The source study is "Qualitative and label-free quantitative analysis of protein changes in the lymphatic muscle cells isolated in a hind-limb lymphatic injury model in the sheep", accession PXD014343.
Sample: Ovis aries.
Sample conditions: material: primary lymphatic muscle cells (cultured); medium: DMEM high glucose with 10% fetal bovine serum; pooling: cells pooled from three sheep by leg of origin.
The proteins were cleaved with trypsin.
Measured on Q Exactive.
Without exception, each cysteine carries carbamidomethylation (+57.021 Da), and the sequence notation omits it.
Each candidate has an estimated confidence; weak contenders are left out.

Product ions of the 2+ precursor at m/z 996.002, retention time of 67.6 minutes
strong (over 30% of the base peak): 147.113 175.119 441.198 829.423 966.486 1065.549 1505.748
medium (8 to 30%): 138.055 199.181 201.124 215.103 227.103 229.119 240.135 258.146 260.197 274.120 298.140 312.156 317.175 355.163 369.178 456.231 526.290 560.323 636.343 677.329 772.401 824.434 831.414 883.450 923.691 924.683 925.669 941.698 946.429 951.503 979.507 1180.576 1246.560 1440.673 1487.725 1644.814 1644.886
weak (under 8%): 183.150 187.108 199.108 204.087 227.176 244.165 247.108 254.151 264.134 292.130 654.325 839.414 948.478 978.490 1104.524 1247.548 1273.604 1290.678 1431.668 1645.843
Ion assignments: 147.113: y(1) +K | 260.197: y(2) +L | 560.323: y(4) +WN | 772.401: y(6) +PD | 829.423: y(7) +G | 966.486: y(8) +H | 1065.549: y(9) +V | 1180.576: y(10) +D | 1505.748: y(13) +PEV | 215.103: b(2) +VD | 1431.668: b(14) | 948.478: y(8)-H2O | 1487.725: y(13)-H2O | 187.108: a(2) | 199.108: internal PE-CO | 201.124: internal LS | 227.103: internal PE | 229.119: internal DL | 298.140: internal APE | 441.198: internal PEVD | 677.329: internal PEVDVH
Putative IDs:
#1 VDLSAPEVDVHGPDWNLK (high)
Molecular formula: C89H135N23O29 | Share of listed intensity explained: 53% | Bonds covered: 10 of 17 | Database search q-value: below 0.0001 | Observed mass: 1989.989 Da | Residues whose order the peaks leave open: V1-D2, L3-A5, P6-V8, P13-D14, W15-N16